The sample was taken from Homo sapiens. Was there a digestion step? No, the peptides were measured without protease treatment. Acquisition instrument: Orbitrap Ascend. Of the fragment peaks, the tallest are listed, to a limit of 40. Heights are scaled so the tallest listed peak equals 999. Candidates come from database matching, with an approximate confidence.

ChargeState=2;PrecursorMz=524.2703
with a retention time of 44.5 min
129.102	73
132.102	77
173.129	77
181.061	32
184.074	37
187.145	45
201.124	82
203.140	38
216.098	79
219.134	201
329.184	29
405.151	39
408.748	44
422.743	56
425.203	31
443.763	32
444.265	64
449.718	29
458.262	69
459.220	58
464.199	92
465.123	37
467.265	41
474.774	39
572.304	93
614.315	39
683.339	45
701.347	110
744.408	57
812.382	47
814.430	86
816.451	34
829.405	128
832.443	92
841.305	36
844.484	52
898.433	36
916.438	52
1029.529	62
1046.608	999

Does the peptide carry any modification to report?
Modifications to report: none.

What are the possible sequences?
1. SQKDIEQSI - 99%

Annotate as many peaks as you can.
{"132.102": "y1", "201.124": "y2-H2O", "216.098": "b2", "219.134": "y2", "329.184": "y3-H2O", "449.718": "b8-H2O^2", "459.220": "b4", "572.304": "b5", "683.339": "b6-H2O", "701.347": "b6", "812.382": "b7-NH3", "814.430": "y7-H2O", "829.405": "b7", "832.443": "y7", "898.433": "b8-H2O", "916.438": "b8"}

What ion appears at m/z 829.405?
That's b7 at m/z 829.405, in other words the first 7 residues (SQKDIEQ), charge 1+.

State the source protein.
Annexin A4 (ANXA4, P09525), residues 216 to 224.

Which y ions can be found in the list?
y1, y2 and y7.